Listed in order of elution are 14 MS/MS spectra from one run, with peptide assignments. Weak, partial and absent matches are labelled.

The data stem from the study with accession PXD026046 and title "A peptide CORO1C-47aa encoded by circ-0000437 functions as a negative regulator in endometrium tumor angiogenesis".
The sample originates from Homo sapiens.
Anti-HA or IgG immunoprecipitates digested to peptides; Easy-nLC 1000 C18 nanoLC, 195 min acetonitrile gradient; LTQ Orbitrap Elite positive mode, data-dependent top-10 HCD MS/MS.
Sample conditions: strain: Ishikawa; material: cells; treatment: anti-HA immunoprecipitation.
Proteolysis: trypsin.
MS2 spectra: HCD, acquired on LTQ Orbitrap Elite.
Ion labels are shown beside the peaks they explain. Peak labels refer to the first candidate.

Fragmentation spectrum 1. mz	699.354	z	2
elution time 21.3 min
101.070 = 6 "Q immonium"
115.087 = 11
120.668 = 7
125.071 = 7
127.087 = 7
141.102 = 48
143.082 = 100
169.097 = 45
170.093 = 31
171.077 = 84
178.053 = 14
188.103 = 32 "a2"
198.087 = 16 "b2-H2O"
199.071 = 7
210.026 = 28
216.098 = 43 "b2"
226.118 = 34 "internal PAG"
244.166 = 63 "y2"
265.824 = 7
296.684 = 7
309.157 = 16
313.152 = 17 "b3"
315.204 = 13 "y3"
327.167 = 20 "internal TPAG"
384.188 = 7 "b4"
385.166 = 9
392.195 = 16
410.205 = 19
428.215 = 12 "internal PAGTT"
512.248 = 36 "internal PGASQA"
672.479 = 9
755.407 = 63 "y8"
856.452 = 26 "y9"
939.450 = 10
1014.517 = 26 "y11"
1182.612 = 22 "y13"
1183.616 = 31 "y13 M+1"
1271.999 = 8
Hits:
  (+57.02)-GTPAGTTPGASQAPK (prob. 75%)
  none of these (prob. 25%)

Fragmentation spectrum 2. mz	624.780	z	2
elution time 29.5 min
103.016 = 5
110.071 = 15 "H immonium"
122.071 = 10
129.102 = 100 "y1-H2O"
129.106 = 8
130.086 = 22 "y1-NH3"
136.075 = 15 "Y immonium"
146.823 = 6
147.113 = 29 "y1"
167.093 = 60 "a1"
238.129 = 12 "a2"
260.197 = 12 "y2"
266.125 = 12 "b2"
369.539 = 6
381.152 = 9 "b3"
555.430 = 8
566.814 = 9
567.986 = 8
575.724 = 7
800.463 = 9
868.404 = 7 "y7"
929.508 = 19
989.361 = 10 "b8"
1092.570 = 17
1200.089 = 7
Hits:
  (+57.02)-HADYTNDDLK (prob. 35%)
  H(+57.02)ADYTNDDLK (prob. 5%)
  none of these (prob. 60%)
Too few site-determining ions to place the modification firmly.

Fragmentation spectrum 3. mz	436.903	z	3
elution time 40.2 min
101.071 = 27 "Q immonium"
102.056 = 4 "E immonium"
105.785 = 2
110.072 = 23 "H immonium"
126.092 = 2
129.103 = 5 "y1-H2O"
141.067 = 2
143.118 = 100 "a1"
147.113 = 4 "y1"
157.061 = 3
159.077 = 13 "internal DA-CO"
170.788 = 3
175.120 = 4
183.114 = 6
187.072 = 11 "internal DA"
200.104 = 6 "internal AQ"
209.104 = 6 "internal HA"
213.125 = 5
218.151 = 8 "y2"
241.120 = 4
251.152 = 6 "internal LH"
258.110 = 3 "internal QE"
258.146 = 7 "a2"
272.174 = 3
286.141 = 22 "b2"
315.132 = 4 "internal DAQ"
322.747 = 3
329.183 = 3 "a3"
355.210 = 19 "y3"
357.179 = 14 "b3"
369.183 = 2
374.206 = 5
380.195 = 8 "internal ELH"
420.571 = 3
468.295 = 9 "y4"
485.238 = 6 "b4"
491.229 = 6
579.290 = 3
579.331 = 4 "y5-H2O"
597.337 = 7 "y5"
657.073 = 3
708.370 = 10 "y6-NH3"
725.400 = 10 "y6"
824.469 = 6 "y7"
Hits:
  (+57.02)-LDAQVQELHAK (prob. 70%)
  none of these (prob. 30%)

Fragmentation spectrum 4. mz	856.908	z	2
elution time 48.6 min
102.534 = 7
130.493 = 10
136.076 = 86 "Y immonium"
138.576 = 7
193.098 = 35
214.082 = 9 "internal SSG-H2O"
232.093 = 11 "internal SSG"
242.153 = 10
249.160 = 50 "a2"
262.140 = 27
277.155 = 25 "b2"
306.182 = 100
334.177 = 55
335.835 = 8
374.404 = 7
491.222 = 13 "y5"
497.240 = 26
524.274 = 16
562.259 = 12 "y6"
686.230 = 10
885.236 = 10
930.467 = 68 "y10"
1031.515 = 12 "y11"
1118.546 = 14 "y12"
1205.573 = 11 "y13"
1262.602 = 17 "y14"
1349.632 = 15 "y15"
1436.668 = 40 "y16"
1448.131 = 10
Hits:
  LYSSGSSTPTGLAGGSRD (prob. 99%)

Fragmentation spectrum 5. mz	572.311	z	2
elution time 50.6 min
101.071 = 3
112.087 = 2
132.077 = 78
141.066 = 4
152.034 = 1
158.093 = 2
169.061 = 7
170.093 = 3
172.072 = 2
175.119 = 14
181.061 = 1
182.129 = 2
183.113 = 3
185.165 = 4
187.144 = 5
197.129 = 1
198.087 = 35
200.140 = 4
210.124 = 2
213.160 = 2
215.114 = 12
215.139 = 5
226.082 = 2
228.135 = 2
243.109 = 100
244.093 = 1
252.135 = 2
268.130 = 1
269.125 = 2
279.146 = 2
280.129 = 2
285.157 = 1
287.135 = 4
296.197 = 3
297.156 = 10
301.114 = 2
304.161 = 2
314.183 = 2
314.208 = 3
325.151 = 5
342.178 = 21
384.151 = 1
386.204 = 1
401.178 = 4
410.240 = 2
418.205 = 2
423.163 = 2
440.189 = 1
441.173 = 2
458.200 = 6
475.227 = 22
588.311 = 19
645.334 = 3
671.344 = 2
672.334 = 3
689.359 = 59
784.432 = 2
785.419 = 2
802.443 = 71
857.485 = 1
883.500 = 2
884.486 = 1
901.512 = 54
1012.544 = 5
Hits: no reliable match

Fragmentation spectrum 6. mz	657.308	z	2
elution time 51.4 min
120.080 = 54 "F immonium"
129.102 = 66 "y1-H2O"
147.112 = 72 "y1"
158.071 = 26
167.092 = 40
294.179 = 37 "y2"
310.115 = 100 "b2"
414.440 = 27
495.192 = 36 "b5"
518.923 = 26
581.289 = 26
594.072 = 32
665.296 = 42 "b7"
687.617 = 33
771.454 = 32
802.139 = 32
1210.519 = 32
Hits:
  (+57.02)-DHGGALGPEEFK (prob. 20%)
  DH(+57.02)GGALGPEEFK (prob. 15%)
  D(+57.02)HGGALGPEEFK (prob. 5%)
  none of these (prob. 60%)
Too few site-determining ions to place the modification firmly.

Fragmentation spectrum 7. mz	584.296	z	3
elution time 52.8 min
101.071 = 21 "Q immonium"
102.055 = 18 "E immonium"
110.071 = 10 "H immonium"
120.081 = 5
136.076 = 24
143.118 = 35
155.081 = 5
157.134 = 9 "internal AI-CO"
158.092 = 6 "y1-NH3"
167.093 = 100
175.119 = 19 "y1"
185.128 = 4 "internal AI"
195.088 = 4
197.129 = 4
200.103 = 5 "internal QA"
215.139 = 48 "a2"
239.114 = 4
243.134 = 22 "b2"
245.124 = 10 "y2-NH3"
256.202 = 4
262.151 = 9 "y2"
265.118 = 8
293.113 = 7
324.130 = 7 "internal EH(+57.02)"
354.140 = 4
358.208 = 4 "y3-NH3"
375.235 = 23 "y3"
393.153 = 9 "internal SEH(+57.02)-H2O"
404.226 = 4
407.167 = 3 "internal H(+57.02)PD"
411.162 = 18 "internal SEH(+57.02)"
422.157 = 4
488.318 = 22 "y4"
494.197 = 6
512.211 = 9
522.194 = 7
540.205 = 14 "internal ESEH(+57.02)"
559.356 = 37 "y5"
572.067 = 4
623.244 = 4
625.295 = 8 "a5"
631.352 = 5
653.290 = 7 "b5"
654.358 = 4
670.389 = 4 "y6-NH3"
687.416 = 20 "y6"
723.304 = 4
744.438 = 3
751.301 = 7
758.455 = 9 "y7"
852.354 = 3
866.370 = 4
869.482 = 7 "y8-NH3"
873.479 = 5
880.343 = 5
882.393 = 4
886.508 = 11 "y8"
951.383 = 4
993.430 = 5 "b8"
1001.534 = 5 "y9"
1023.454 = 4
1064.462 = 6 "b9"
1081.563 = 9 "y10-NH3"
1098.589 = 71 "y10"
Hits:
  LESEH(+57.02)PDQAQAILSR (prob. 45%)
  LESE(+57.02)HPDQAQAILSR (prob. 20%)
  (+57.02)-LESEHPDQAQAILSR (prob. 10%)
  none of these (prob. 25%)
Too few site-determining ions to place the modification firmly.

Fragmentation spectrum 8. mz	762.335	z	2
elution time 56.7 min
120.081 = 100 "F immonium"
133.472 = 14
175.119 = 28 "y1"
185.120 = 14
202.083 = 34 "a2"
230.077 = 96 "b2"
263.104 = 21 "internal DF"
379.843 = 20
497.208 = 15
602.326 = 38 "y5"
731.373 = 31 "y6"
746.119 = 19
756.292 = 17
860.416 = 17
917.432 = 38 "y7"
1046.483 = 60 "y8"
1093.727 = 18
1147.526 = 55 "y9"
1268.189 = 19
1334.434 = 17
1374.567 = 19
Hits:
  NDFTEE(+57.02)EEAQVR (prob. 55%)
  NDFTE(+57.02)EEEAQVR (prob. 15%)
  none of these (prob. 30%)
Too few site-determining ions to place the modification firmly.

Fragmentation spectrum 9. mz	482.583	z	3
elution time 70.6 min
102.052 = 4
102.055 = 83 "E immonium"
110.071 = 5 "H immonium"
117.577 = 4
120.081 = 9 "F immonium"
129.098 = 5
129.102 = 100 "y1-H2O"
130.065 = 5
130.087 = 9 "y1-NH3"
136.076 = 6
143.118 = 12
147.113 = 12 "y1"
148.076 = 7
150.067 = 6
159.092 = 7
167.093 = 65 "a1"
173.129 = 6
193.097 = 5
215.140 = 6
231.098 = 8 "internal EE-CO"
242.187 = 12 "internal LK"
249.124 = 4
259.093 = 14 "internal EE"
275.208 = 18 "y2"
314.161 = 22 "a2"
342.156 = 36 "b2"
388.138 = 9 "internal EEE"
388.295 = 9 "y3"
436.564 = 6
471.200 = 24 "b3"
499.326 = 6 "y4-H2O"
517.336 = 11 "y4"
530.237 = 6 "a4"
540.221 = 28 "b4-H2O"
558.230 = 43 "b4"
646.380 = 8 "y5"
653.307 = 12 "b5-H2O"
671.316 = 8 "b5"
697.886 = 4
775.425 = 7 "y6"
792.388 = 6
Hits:
  (+57.02)-HFESLEEELKK (prob. 50%)
  H(+57.02)FESLEEELKK (prob. 20%)
  none of these (prob. 30%)
Too few site-determining ions to place the modification firmly.

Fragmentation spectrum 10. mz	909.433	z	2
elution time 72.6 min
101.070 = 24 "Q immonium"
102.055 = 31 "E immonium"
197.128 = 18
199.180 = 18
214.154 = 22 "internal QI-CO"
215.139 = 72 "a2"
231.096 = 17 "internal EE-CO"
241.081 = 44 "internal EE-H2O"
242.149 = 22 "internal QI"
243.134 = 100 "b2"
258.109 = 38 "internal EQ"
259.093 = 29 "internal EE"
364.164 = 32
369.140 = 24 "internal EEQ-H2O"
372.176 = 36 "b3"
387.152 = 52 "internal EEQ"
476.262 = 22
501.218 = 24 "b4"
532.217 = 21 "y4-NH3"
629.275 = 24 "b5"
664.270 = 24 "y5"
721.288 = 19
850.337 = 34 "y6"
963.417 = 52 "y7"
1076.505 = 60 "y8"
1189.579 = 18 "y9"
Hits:
  LEEEQIILE(+57.02)DQNC(+57.02)K (prob. 50%)
  LEEEQIILED(+57.02)QNC(+57.02)K (prob. 25%)
  none of these (prob. 25%)
Too few site-determining ions to place the modification firmly.

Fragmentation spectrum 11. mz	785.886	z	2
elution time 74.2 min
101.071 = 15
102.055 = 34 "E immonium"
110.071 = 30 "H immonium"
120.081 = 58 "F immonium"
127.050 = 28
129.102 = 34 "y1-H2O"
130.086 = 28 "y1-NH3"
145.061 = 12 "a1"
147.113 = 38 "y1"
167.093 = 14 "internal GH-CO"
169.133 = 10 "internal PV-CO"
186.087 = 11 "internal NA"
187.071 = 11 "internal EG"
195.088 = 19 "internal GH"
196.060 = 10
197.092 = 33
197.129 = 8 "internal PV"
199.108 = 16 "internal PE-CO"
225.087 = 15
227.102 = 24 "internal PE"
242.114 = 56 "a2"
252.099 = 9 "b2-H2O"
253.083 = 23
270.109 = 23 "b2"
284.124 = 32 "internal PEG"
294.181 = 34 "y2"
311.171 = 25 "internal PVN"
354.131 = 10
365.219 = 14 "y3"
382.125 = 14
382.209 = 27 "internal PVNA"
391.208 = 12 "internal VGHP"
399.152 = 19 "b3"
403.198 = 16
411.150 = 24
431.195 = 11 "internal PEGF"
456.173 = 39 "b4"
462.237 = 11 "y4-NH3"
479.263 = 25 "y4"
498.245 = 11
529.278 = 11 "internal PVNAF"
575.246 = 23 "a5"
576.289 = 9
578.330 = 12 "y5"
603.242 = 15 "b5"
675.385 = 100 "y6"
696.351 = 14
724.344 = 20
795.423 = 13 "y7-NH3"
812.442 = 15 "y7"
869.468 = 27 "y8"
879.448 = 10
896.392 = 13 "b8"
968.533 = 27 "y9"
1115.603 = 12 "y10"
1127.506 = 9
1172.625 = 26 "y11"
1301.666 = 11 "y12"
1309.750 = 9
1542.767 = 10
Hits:
  (+57.02)-DPEGFVGHPVNAFK (prob. 70%)
  none of these (prob. 30%)

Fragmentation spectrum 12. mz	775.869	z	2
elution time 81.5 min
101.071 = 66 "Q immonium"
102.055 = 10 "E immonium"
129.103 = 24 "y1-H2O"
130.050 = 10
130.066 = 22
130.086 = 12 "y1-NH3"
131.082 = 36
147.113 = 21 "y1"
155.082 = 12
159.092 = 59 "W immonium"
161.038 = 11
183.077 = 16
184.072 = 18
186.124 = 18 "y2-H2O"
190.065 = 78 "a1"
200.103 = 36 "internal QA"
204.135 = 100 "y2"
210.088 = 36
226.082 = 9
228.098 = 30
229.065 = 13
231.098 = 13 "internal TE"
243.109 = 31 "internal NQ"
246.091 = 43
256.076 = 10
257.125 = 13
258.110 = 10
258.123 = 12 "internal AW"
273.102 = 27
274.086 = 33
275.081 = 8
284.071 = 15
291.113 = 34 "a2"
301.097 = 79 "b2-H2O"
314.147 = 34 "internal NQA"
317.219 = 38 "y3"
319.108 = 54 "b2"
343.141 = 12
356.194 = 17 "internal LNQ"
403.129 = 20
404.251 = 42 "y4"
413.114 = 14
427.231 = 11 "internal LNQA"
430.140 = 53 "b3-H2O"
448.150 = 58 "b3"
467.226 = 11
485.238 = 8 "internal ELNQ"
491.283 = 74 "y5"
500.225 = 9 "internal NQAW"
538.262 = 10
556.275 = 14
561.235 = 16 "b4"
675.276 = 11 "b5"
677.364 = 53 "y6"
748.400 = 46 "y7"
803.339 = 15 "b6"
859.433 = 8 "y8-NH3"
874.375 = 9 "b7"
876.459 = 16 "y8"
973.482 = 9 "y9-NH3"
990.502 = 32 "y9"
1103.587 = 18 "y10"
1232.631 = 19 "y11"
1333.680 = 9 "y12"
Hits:
  (+57.02)-C(+57.02)TELNQAWSSLGK (prob. 75%)
  none of these (prob. 25%)

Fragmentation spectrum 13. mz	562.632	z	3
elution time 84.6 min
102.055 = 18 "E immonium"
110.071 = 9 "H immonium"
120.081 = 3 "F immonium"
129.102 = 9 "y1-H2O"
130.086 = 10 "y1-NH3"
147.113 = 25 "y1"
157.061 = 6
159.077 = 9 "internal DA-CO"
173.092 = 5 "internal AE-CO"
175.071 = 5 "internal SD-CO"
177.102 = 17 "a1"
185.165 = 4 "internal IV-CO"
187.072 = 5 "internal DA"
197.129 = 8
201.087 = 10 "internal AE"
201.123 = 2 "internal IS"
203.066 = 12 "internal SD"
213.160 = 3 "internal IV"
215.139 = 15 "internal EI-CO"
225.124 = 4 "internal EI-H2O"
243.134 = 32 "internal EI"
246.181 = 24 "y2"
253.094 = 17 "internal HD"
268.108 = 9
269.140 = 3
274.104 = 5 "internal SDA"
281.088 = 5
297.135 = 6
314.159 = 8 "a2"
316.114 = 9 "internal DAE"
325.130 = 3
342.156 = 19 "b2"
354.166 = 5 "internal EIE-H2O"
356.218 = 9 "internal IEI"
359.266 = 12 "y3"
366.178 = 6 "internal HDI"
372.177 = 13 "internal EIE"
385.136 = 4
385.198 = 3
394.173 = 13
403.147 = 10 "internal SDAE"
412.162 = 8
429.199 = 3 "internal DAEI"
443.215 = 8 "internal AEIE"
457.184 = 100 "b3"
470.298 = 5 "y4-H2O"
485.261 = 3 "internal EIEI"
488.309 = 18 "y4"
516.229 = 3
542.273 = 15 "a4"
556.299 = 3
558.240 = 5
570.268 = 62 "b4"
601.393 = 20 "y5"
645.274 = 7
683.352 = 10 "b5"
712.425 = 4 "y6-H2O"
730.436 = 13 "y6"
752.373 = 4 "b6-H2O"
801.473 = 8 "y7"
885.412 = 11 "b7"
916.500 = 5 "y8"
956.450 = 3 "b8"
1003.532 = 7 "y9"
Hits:
  (+57.02)-FHDIISDAEIEIVK (prob. 65%)
  FH(+57.02)DIISDAEIEIVK (prob. 5%)
  none of these (prob. 30%)
Too few site-determining ions to place the modification firmly.

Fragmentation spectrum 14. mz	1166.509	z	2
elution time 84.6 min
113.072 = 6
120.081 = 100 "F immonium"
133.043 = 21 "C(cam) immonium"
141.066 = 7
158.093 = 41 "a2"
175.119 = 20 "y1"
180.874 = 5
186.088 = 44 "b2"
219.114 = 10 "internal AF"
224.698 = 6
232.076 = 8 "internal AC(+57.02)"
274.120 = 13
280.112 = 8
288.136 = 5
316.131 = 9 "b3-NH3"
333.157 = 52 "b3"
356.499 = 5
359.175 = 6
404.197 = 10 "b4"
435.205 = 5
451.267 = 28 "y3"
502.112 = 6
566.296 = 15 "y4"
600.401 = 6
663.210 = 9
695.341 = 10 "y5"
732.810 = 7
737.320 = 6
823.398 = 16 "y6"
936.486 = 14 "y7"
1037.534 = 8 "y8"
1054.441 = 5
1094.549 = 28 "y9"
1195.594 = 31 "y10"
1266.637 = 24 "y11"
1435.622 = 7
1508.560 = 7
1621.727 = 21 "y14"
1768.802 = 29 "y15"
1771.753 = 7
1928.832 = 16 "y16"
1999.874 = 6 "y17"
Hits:
  NAFAC(+57.02)FD(-18.01)EEATGTIQEDYLR (prob. 65%)
  NAFAC(+57.02)FDE(-18.01)EATGTIQEDYLR (prob. 10%)
  NAFAC(+57.02)FDEE(-18.01)ATGTIQEDYLR (prob. 10%)
Too few site-determining ions to place the modification firmly.